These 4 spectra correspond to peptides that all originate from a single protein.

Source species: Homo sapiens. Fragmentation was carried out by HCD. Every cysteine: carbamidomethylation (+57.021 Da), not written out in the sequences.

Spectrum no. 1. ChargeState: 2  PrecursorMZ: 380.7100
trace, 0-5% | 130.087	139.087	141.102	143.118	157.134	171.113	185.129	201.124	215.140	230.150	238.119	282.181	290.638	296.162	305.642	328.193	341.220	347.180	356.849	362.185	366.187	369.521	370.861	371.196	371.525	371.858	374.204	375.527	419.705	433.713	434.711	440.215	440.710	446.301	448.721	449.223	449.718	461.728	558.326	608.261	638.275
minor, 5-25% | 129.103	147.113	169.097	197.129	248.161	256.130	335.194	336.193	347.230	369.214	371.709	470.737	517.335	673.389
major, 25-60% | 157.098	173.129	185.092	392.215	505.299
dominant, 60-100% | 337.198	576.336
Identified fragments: y(1) +K at 147.11, y(2) +T at 248.16, y(3) +S at 335.19, y(4) +G at 392.22, y(5) +L at 505.30, y(6) +A at 576.34, y(7) +P at 673.39, y(7)^2 at 337.20, b(2) +SP at 185.09, b(3) +A at 256.13, b(4) +L at 369.21, y(1)-H2O at 129.10, y(1)-NH3 at 130.09, y(2)-H2O at 230.15, y(4)-H2O at 374.20, y(6)-H2O at 558.33, y(7)-H2O^2 at 328.19, b(3)-H2O at 238.12, a(2) at 157.10, a(4) at 341.22, precursor-H2O^2 at 371.71, int. PA-CO at 141.10, int. LG-CO at 143.12, int. AL-CO at 157.13, int. PA at 169.10, int. LG at 171.11, int. AL at 185.13, int. PAL at 282.18
Suggested sequence: SPALGSTK
Match confidence: 90%

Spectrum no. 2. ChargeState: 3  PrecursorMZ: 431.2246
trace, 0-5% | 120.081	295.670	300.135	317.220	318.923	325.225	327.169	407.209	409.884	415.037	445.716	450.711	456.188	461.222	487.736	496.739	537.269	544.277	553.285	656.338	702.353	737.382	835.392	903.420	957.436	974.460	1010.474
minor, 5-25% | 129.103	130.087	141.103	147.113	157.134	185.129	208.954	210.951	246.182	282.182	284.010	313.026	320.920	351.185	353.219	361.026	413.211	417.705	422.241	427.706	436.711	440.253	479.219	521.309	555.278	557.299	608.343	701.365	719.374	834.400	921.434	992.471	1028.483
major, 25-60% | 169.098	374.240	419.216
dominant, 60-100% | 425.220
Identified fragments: y(1) +K at 147.11, y(2) +V at 246.18, y(3) +A at 317.22, y(4) +G at 374.24, y(5) +F at 521.31, y(6) +S at 608.34, y(7) +E at 737.38, y(10) +ASD at 1010.47, b(2) +PA at 169.10, b(3) +I at 282.18, b(4) +A at 353.22, b(5) +S at 440.25, b(6) +D at 555.28, y(1)-H2O at 129.10, y(1)-NH3 at 130.09, y(6)-H2O^2 at 295.67, y(7)-H2O at 719.37, y(8)-H2O at 834.40, y(8)-NH3 at 835.39, y(8)-H2O^2 at 417.71, y(9)-H2O at 921.43, y(9)-H2O^2 at 461.22, y(10)-H2O at 992.47, y(10)-H2O^2 at 496.74, y(11)-H2O^2 at 553.29, b(5)-H2O at 422.24, b(6)-H2O at 537.27, b(10)-H2O at 957.44, a(2) at 141.10, a(4) at 325.23, precursor-H2O^3 at 425.22, int. AI-CO at 157.13, int. AI at 185.13, imm. F at 120.08
Suggested sequence: PAIASDESFGAVK
Match confidence: 99%

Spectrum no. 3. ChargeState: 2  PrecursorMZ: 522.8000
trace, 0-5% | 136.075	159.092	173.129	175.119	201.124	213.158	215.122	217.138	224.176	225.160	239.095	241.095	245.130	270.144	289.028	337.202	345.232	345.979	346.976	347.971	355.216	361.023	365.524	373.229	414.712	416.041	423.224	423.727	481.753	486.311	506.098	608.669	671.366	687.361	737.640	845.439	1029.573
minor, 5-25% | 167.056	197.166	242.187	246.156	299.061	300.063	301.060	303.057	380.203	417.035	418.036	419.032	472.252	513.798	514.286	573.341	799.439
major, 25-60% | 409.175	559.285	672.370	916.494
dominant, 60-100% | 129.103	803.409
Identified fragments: y(1) +R at 175.12, y(2) +A at 246.16, y(4) +PE at 472.25, y(5) +S at 559.29, y(6) +L at 672.37, y(7) +M at 803.41, y(8) +I at 916.49, b(2) +KI at 242.19, b(3) +M at 373.23, b(4) +L at 486.31, b(5) +S at 573.34, b(7) +PE at 799.44, b(2)-H2O at 224.18, b(2)-NH3 at 225.16, b(3)-H2O at 355.22, a(3) at 345.23, precursor-H2O^2 at 513.80, precursor-NH3^2 at 514.29, int. LS-CO at 173.13, int. LS at 201.12, int. IM-CO at 217.14, int. IM at 245.13
Suggested sequence: KIMLSPEAR
Match confidence: 99%

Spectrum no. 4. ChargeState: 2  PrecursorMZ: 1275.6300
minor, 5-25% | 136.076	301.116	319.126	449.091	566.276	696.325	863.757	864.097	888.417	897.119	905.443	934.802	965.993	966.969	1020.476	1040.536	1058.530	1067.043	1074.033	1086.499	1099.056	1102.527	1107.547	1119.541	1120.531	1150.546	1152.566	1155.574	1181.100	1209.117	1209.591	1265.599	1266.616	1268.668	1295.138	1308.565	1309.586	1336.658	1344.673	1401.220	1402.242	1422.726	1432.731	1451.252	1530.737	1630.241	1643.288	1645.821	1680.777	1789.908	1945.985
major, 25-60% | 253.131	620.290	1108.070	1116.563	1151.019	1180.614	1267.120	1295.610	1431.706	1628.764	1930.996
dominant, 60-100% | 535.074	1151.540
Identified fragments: y(3) +QGD at 319.13, y(6) +TTV at 620.29, y(10) at 1040.54, y(11) +D at 1155.57, y(12) +L at 1268.67, y(13) +Y at 1431.71, y(15) +DV at 1645.82, y(18) +SNV at 1945.99, b(9) at 905.44, b(10) +D at 1020.48, b(11) +V at 1119.54, b(18) at 1931.00, b(18)^2 at 965.99, b(20)^2 +TT at 1067.04, b(21)^2 +V at 1116.56, b(22)^2 +Q at 1180.61, b(23)^2 +G at 1209.12, y(3)-H2O at 301.12, y(15)-NH3 at 1628.76, b(9)-NH3 at 888.42, b(11)-NH3 at 1102.53, b(12)-NH3 at 1265.60, b(20)-NH3^2 at 1058.53, b(21)-H2O^2 at 1107.55, b(21)-NH3^2 at 1108.07, precursor-H2O^2 at 1266.62, precursor-NH3^2 at 1267.12, imm. Y at 136.08
Suggested sequence: GPSSYLSNVDVYLDGHLITTVQGD
Match confidence: 90%

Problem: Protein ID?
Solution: NAD kinase (NADK, O95544).

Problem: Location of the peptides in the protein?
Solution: SPALGSTK (50-57), PAIASDESFGAVK (146-158), GPSSYLSNVDVYLDGHLITTVQGD (291-314), KIMLSPEAR (367-375).

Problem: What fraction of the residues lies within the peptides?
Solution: 54/446 residues (12%).